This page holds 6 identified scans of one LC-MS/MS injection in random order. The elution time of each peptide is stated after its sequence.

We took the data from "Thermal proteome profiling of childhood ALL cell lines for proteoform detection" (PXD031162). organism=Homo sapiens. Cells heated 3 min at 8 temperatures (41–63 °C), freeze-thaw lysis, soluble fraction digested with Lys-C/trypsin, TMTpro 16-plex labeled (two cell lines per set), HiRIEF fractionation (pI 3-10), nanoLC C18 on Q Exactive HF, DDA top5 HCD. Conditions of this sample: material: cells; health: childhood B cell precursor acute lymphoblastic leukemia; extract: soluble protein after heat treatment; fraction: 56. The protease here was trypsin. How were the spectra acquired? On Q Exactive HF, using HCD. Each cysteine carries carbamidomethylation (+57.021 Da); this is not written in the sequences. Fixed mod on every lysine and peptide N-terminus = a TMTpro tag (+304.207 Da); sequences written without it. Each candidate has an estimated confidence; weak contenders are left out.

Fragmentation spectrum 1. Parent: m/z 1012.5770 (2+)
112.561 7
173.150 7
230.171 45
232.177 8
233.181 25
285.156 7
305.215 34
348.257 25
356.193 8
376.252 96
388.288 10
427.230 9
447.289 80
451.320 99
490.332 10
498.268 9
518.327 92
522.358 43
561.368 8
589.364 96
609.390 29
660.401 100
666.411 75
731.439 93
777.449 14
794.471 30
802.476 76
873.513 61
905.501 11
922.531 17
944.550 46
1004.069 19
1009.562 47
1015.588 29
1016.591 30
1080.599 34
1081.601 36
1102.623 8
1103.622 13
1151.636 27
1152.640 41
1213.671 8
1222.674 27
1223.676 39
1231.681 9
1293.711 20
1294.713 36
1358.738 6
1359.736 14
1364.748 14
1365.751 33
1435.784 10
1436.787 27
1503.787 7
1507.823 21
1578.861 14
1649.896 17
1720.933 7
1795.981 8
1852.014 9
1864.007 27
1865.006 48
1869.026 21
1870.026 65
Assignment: AAAAAAAAAASQQGSAK [firm, 99%]
Interpreted peaks:
112.561 7 none
173.150 7 none
230.171 45 none
232.177 8 none
233.181 25 none
285.156 7 internal-AAAA
305.215 34 intact tag
348.257 25 a1
356.193 8 none
376.252 96 b1
388.288 10 none
427.230 9 none
447.289 80 b2
451.320 99 y1
490.332 10 a3
498.268 9 none
518.327 92 b3
522.358 43 y2
561.368 8 a4
589.364 96 b4
609.390 29 y3
660.401 100 b5
666.411 75 y4
731.439 93 b6
777.449 14 y5-NH3
794.471 30 y5
802.476 76 b7
873.513 61 b8
905.501 11 y6-NH3
922.531 17 y6
944.550 46 b9
1004.069 19 p-NH3++
1009.562 47 y7
1015.588 29 b10
1016.591 30 b10 13C
1080.599 34 y8
1081.601 36 y8 13C
1102.623 8 b11
1103.622 13 none
1151.636 27 y9
1152.640 41 none
1213.671 8 none
1222.674 27 y10
1223.676 39 y10 13C
1231.681 9 none
1293.711 20 y11
1294.713 36 none
1358.738 6 b13
1359.736 14 none
1364.748 14 y12
1365.751 33 none
1435.784 10 y13
1436.787 27 none
1503.787 7 none
1507.823 21 none
1578.861 14 none
1649.896 17 none
1720.933 7 none
1795.981 8 none
1852.014 9 none
1864.007 27 none
1865.006 48 none
1869.026 21 none
1870.026 65 none
tR = 33.1 min

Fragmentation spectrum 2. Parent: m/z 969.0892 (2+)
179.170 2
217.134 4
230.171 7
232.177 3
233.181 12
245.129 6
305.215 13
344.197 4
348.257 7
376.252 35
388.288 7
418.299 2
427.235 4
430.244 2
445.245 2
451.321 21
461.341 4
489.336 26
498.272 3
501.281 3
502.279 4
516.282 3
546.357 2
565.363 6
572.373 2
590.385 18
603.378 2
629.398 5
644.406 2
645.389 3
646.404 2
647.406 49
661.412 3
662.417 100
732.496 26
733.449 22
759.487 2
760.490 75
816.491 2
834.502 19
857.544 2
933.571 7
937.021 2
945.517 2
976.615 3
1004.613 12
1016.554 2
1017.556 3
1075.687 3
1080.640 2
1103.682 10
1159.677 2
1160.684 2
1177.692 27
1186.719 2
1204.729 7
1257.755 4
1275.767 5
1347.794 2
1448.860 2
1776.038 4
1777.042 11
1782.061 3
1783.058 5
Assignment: ALTGLPFVTAPNK [firm, 99%]
Interpreted peaks:
179.170 2 none
217.134 4 internal-PF-CO
230.171 7 none
232.177 3 none
233.181 12 none
245.129 6 internal-PF
305.215 13 intact tag
344.197 4 internal-PFV
348.257 7 a1
376.252 35 b1
388.288 7 none
418.299 2 none
427.235 4 none
430.244 2 none
445.245 2 internal-PFVT
451.321 21 y1
461.341 4 a2
489.336 26 b2
498.272 3 none
501.281 3 none
502.279 4 none
516.282 3 internal-PFVTA
546.357 2 none
565.363 6 y2
572.373 2 b3-H2O
590.385 18 b3
603.378 2 none
629.398 5 b4-H2O
644.406 2 y3-H2O
645.389 3 y3-NH3
646.404 2 none
647.406 49 b4
661.412 3 none
662.417 100 y3
732.496 26 a5
733.449 22 y4
759.487 2 none
760.490 75 b5
816.491 2 y5-H2O
834.502 19 y5
857.544 2 b6
933.571 7 y6
937.021 2 none
945.517 2 none
976.615 3 a7
1004.613 12 b7
1016.554 2 none
1017.556 3 none
1075.687 3 a8
1080.640 2 y7
1103.682 10 b8
1159.677 2 y8-H2O
1160.684 2 y8-H2O 13C
1177.692 27 y8
1186.719 2 b9-H2O
1204.729 7 b9
1257.755 4 b10-H2O
1275.767 5 b10
1347.794 2 y10
1448.860 2 none
1776.038 4 none
1777.042 11 none
1782.061 3 none
1783.058 5 none
tR = 52.2 min

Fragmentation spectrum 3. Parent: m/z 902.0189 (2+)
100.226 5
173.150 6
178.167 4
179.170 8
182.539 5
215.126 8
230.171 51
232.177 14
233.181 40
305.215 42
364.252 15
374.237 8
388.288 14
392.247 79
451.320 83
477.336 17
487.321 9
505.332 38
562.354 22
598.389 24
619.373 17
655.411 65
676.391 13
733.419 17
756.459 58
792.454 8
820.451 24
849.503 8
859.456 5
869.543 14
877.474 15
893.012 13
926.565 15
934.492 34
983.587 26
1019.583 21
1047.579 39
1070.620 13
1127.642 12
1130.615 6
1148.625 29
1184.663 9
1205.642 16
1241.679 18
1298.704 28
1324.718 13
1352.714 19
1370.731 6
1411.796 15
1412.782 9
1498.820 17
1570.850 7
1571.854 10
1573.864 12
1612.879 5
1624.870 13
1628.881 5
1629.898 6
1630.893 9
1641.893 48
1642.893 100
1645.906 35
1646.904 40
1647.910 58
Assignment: SLGGGGSGGLTGFK [firm, 99%]
Interpreted peaks:
100.226 5 none
173.150 6 none
178.167 4 none
179.170 8 none
182.539 5 none
215.126 8 none
230.171 51 none
232.177 14 none
233.181 40 none
305.215 42 intact tag
364.252 15 a1
374.237 8 none
388.288 14 none
392.247 79 b1
451.320 83 y1
477.336 17 a2
487.321 9 b2-H2O
505.332 38 b2
562.354 22 b3
598.389 24 y2
619.373 17 b4
655.411 65 y3
676.391 13 b5
733.419 17 b6
756.459 58 y4
792.454 8 a7
820.451 24 b7
849.503 8 none
859.456 5 b8-H2O
869.543 14 y5
877.474 15 b8
893.012 13 p-H2O++
926.565 15 y6
934.492 34 b9
983.587 26 y7
1019.583 21 a10
1047.579 39 b10
1070.620 13 y8
1127.642 12 y9
1130.615 6 b11-H2O
1148.625 29 b11
1184.663 9 y10
1205.642 16 b12
1241.679 18 y11
1298.704 28 y12
1324.718 13 a13
1352.714 19 b13
1370.731 6 none
1411.796 15 y13
1412.782 9 none
1498.820 17 none
1570.850 7 none
1571.854 10 none
1573.864 12 none
1612.879 5 none
1624.870 13 none
1628.881 5 none
1629.898 6 none
1630.893 9 none
1641.893 48 none
1642.893 100 none
1645.906 35 none
1646.904 40 none
1647.910 58 none
tR = 40.0 min

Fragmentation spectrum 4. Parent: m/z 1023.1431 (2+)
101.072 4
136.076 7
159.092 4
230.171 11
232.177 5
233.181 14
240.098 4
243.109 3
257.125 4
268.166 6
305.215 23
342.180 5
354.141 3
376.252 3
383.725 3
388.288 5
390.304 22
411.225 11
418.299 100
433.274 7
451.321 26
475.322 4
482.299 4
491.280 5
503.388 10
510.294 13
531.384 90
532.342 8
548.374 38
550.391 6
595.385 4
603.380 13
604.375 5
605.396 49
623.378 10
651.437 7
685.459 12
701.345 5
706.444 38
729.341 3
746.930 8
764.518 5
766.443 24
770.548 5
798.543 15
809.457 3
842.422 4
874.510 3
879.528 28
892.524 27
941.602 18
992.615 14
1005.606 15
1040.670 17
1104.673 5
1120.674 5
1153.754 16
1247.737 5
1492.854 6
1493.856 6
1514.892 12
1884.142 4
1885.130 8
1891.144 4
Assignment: LLPGIE[Methyl]VLWTGPK [good, 90%]
Interpreted peaks:
101.072 4 none
136.076 7 none
159.092 4 imm(W)
230.171 11 none
232.177 5 none
233.181 14 none
240.098 4 none
243.109 3 none
257.125 4 none
268.166 6 internal-LPG
305.215 23 intact tag
342.180 5 none
354.141 3 none
376.252 3 none
383.725 3 none
388.288 5 none
390.304 22 a1
411.225 11 internal-PGIE[Methyl]
418.299 100 b1
433.274 7 none
451.321 26 y1
475.322 4 none
482.299 4 none
491.280 5 none
503.388 10 a2
510.294 13 internal-PGIE[Methyl]V
531.384 90 b2
532.342 8 none
548.374 38 y2
550.391 6 none
595.385 4 none
603.380 13 none
604.375 5 none
605.396 49 y3
623.378 10 internal-PGIE[Methyl]VL
651.437 7 none
685.459 12 b4
701.345 5 none
706.444 38 y4
729.341 3 none
746.930 8 none
764.518 5 none
766.443 24 none
770.548 5 a5
798.543 15 b5
809.457 3 none
842.422 4 none
874.510 3 y5-H2O
879.528 28 none
892.524 27 y5
941.602 18 b6
992.615 14 none
1005.606 15 y6
1040.670 17 b7
1104.673 5 y7
1120.674 5 none
1153.754 16 b8
1247.737 5 y8
1492.854 6 none
1493.856 6 none
1514.892 12 y11
1884.142 4 none
1885.130 8 none
1891.144 4 none
tR = 59.7 min

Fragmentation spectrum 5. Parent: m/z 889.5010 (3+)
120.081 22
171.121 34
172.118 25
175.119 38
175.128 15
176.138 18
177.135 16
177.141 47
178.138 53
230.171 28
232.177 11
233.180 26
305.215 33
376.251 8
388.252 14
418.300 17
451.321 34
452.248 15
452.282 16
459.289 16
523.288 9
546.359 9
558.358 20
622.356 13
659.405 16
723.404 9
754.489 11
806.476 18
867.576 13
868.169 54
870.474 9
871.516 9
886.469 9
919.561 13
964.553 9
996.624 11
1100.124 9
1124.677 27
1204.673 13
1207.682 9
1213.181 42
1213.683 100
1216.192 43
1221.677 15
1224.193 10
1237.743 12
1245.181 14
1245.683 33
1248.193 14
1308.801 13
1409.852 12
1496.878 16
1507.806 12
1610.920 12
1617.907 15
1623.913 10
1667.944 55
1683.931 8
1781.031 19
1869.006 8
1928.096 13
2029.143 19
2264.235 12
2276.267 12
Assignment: M[Dioxidation]AVTFIGNSTAIQELFKR [good, 90%]
Interpreted peaks:
120.081 22 imm(F)
171.121 34 none
172.118 25 none
175.119 38 y1
175.128 15 none
176.138 18 none
177.135 16 none
177.141 47 none
178.138 53 none
230.171 28 none
232.177 11 none
233.180 26 none
305.215 33 intact tag
376.251 8 none
388.252 14 none
418.300 17 none
451.321 34 none
452.248 15 none
452.282 16 none
459.289 16 none
523.288 9 none
546.359 9 none
558.358 20 none
622.356 13 none
659.405 16 none
723.404 9 none
754.489 11 y3
806.476 18 none
867.576 13 y4
868.169 54 none
870.474 9 none
871.516 9 none
886.469 9 b5
919.561 13 none
964.553 9 y14++
996.624 11 y5
1100.124 9 y17++
1124.677 27 y6
1204.673 13 none
1207.682 9 none
1213.181 42 none
1213.683 100 none
1216.192 43 none
1221.677 15 none
1224.193 10 none
1237.743 12 none
1245.181 14 none
1245.683 33 none
1248.193 14 none
1308.801 13 y8
1409.852 12 y9
1496.878 16 y10
1507.806 12 none
1610.920 12 y11
1617.907 15 none
1623.913 10 none
1667.944 55 y12
1683.931 8 none
1781.031 19 y13
1869.006 8 none
1928.096 13 y14
2029.143 19 y15
2264.235 12 none
2276.267 12 none
tR = 54.0 min

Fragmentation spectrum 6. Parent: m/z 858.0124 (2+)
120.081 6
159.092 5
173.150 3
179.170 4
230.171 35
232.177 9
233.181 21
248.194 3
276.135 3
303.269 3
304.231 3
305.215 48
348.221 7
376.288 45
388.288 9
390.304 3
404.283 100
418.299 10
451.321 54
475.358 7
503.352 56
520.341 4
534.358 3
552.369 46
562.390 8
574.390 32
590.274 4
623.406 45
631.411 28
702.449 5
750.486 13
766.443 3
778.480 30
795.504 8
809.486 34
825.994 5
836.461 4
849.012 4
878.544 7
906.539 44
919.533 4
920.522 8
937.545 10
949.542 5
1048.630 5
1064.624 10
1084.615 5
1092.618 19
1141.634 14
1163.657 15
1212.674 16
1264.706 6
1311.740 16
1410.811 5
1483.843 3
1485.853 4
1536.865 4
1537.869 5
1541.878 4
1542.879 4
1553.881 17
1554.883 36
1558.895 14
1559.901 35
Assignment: VVAGFQWATK [firm, 99%]
Interpreted peaks:
120.081 6 imm(F)
159.092 5 imm(W)
173.150 3 none
179.170 4 none
230.171 35 none
232.177 9 none
233.181 21 none
248.194 3 none
276.135 3 internal-FQ
303.269 3 none
304.231 3 none
305.215 48 intact tag
348.221 7 none
376.288 45 a1
388.288 9 none
390.304 3 none
404.283 100 b1
418.299 10 none
451.321 54 y1
475.358 7 a2
503.352 56 b2
520.341 4 none
534.358 3 y2-H2O
552.369 46 y2
562.390 8 none
574.390 32 b3
590.274 4 none
623.406 45 y3
631.411 28 b4
702.449 5 none
750.486 13 a5
766.443 3 none
778.480 30 b5
795.504 8 none
809.486 34 y4
825.994 5 none
836.461 4 none
849.012 4 p-H2O++
878.544 7 a6
906.539 44 b6
919.533 4 y5-H2O
920.522 8 y5-NH3
937.545 10 y5
949.542 5 none
1048.630 5 none
1064.624 10 a7
1084.615 5 y6
1092.618 19 b7
1141.634 14 y7
1163.657 15 b8
1212.674 16 y8
1264.706 6 b9
1311.740 16 y9
1410.811 5 none
1483.843 3 none
1485.853 4 none
1536.865 4 none
1537.869 5 none
1541.878 4 none
1542.879 4 none
1553.881 17 none
1554.883 36 none
1558.895 14 none
1559.901 35 none
tR = 47.9 min